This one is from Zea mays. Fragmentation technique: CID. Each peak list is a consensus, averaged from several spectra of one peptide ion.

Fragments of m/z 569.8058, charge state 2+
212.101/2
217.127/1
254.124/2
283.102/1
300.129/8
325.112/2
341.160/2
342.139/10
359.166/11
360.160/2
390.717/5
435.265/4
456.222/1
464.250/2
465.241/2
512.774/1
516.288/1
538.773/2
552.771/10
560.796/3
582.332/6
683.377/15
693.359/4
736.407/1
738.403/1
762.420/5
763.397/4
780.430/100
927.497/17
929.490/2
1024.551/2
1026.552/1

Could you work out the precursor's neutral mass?
Applying (m/z − 1.00728) × 2 yields 1137.597 Da.

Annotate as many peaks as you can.
- b2+, 212.10
- b3-H2O+, 341.16
- b3-NH3+, 342.14
- b3+, 359.17
- y6++, 390.72
- y3+, 435.27
- b4+, 456.22
- y7++, 464.25
- y8++, 512.77
- p-H2O++, 560.80
- y4+, 582.33
- y5+, 683.38
- y6-H2O+, 762.42
- y6-NH3+, 763.40
- y6+, 780.43
- y7+, 927.50
- y8+, 1024.55

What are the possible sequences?
1. NPFPTFFLR: 99%

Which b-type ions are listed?
b2, b3 and b4.